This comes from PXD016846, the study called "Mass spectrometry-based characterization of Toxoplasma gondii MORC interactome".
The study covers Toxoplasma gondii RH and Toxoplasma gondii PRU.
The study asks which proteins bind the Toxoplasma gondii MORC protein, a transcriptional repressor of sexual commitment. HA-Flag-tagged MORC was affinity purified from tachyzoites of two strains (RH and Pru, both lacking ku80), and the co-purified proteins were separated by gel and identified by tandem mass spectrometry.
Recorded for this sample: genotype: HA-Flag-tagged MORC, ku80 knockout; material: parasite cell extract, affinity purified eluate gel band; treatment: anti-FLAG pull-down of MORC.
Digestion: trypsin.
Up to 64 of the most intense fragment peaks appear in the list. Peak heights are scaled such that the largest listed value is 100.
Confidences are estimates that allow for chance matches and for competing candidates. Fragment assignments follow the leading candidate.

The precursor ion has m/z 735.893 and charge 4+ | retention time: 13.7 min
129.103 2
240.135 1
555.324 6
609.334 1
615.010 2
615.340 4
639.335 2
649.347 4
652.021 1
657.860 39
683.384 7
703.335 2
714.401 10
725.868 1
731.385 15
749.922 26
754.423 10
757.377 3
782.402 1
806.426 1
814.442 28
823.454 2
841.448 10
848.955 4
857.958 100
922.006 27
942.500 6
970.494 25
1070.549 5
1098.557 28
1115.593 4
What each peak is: b5 = 555.324; y12++ = 609.334; y18+++ = 615.010; y13-NH3++ = 649.347; y13++ = 657.860; b7 = 683.384; y14++ = 714.401; precursor-H2O++++ = 731.385; y15++ = 749.922; b8 = 754.423; b15++ = 757.377; y16++ = 814.442; b9 = 841.448; y17-H2O++ = 848.955; y17++ = 857.958; y18++ = 922.006; a10 = 942.500; b10 = 970.494; b11 = 1098.557
Likeliest peptide: RVALDGAASEQKSEALPTSAVSRPSSAVR (prob. 90%)
Chemical formula: C122H210N40O44; Monoisotopic mass: 2939.5425 Da; Share of listed intensity explained: 93%; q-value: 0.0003; Residues whose order the peaks leave open: R1-D5, G6-A7, T18-R29